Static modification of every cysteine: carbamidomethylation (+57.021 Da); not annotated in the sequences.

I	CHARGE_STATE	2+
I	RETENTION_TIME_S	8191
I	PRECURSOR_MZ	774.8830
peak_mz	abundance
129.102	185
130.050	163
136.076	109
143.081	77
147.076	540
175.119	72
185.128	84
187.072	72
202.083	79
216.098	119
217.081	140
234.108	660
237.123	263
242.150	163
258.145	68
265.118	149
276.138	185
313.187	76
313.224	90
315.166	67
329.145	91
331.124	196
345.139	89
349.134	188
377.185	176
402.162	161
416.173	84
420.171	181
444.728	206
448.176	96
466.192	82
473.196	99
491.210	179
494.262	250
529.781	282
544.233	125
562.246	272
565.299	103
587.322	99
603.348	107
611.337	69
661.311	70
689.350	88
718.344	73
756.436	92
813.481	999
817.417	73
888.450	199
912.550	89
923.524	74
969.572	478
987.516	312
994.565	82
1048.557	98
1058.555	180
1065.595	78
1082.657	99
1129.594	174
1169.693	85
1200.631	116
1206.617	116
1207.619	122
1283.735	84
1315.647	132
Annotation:
y1-NH3 130.050
internal AA 143.081
y1 147.076
internal AD 187.072
y2-H2O 216.098
y2-NH3 217.081
y2 234.108
internal AVA 242.150
b2 276.138
b3-CH4SO 313.187
internal AAAD 329.145
y3-H2O 331.124
internal AADS 345.139
y3 349.134
b3 377.185
y4-H2O 402.162
y4 420.171
b8²⁺ 444.728
y5-H2O 473.196
y5 491.210
b9²⁺ 494.262
b10²⁺ 529.781
y6-H2O 544.233
y6 562.246
b11²⁺ 565.299
b5 587.322
internal PLTEAV 611.337
y7 661.311
b7 817.417
b8 888.450
b9-CH4SO 923.524
b9 987.516
b10 1058.555
b11-CH4SO 1065.595
b11 1129.594
b12 1200.631
b13 1315.647
Leading candidate: M[+15.9949]KTPLTEAVAAADSQ - 99%
Error: +0.9 ppm
Order not fixed by the main ion series: M1-K2, P4-L5, T6-E7

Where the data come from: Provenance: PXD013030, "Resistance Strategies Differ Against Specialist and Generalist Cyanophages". Sample details: organism: Synechococcus; treatment: cyanophage infection. Proteins were subjected to digestion with trypsin. These are HCD spectra acquired on Q Exactive.